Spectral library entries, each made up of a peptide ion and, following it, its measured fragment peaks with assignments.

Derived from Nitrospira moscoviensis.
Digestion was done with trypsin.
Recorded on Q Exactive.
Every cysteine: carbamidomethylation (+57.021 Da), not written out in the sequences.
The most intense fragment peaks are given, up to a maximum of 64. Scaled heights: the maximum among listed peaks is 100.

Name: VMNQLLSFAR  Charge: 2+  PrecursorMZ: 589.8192
84.045 13 Imm-Q-17
84.081 23
86.097 96 Imm-L/I
87.056 13 Imm-N
96.946 10
101.071 12 Imm-Q
102.055 10
104.053 35 Imm-M
110.071 51
112.087 8 Imm-R-17
120.081 23 Imm-F
127.050 17
129.102 29
130.066 9
132.077 16
133.042 28
136.075 24
145.060 8
147.112 13
155.117 87
158.091 9 y1-17
159.091 18
171.111 7
173.055 7
175.088 8
175.118 100 y1
201.098 12
201.124 10 LS internal
203.120 84 a2
221.822 11
226.081 8
231.115 24 b2
235.107 8 SF internal
243.107 40 NQ internal
246.091 14 MN internal
246.156 8 y2
251.151 10
276.063 24
301.032 8
333.084 8
345.157 8 b3
356.191 15 NQL internal
358.148 7
362.185 9
374.146 8 MNQ internal
375.175 20
389.148 9
393.224 11 y3
480.254 54 y4
488.259 12
574.282 8
576.311 7 y5-17
593.339 70 y5
619.300 25
620.293 8
706.422 50 y6
732.386 14
784.385 9
834.482 25 y7
847.402 10
931.491 10 y8-17
940.655 7
948.518 47 y8
1079.535 11
Assignment confidence: 99%